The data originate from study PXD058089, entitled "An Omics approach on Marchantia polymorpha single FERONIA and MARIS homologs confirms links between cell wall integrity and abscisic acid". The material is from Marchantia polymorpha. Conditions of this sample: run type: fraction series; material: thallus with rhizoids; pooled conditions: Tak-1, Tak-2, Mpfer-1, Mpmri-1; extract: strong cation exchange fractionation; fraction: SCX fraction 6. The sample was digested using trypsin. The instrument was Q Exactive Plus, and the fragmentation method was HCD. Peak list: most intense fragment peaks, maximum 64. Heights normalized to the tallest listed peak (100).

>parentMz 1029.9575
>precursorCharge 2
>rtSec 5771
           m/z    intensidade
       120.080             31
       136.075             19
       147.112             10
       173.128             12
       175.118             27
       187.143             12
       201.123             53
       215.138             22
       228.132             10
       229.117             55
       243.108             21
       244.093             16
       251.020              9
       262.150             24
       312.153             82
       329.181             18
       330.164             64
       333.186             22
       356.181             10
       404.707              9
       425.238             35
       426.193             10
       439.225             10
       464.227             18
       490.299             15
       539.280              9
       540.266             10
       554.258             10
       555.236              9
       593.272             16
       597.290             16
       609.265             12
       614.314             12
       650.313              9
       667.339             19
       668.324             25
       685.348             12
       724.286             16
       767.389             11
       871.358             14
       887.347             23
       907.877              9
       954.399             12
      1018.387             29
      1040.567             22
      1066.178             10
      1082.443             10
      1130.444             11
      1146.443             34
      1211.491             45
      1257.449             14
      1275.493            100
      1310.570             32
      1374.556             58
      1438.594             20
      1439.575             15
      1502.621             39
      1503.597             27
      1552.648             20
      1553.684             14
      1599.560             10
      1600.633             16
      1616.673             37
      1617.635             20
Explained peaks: y1+ (175.12), y2+ (262.15), y3+ (333.19), y4+ (464.23), y5+ (593.27), y7+ (871.36), y8+ (1018.39), y9+ (1146.44), y10+ (1275.49), y11+ (1374.56), y13+ (1502.62), y14+ (1616.67), b2+ (229.12), b3+ (330.16), b6+ (614.31), b7+ (685.35), y8-CH4SO+ (954.40), y10-CH4SO+ (1211.49), y11-CH4SO+ (1310.57), b3-H2O+ (312.15), b4-H2O+ (425.24), b5-H2O+ (539.28), b5-NH3+ (540.27), b6-NH3+ (597.29), b7-H2O+ (667.34), b7-NH3+ (668.32), b8-NH3+ (767.39), a2+ (201.12), int(IT-CO) (187.14), int(IT) (215.14), int(LN) (228.13), int(NGA) (243.11), int(TLN) (329.18), imm. Y (136.08)
Possible identities:
1. DITLNGAVEQM(ox)YDEMASR (prob. 95%)
Chemical formula: C84H135N23O33S2 | Calculated mass: 2057.9034 Da | Mass error: -1.4 ppm | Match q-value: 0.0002 | Observed mass: 2057.900 Da